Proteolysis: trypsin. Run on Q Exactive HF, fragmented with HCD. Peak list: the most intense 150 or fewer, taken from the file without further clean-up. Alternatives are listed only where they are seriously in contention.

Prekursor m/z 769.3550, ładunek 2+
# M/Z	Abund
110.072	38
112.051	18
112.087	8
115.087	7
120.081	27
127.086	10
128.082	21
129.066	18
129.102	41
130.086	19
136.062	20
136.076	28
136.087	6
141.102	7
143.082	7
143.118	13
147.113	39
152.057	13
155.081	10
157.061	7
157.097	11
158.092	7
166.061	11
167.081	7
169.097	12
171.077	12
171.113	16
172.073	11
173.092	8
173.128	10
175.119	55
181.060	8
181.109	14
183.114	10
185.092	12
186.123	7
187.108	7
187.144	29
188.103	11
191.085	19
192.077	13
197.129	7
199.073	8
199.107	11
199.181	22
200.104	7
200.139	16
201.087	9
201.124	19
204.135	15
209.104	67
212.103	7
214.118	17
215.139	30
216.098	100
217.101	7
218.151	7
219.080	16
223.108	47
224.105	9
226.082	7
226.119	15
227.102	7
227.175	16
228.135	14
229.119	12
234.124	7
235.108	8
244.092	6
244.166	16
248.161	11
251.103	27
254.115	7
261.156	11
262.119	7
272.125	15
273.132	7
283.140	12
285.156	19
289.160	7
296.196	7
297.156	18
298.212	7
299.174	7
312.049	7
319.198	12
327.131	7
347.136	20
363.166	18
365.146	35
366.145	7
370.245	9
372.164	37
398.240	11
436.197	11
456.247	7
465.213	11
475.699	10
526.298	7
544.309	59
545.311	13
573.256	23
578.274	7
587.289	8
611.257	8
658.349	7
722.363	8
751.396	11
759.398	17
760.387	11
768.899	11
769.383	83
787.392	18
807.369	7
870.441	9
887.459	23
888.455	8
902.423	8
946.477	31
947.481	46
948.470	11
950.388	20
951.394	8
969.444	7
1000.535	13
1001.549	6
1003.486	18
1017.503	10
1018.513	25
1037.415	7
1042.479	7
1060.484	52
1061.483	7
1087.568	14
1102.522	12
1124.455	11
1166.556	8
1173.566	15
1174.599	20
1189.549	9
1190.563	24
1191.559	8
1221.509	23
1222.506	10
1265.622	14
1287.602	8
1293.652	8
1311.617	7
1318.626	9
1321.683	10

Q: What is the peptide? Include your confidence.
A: SYNLGTDTIHTC[Carbamidomethyl]R 99%

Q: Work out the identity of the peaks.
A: 175.119 y1, 1060.484 y9, 223.108 a2, 110.072 imm. H, 365.146 b3, 136.076 imm. Y, 251.103 b2, 573.256 y4, 347.136 b3-H2O, 285.156 int NLG, 787.392 y6, 1173.566 y10, 1102.522 b10, 436.197 y3, 1287.602 y11, 587.289 y10^2, 902.423 y7, 112.087 imm. R-NH3, 1042.479 y9-H2O, 158.092 y1-NH3, 578.274 y10-H2O^2, 1061.483 y9 M+1

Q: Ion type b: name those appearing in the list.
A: b2, b3 and b10.

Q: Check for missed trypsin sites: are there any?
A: It has none.

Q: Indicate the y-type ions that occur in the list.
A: y1, y3, y4, y6, y7, y9, y10 and y11.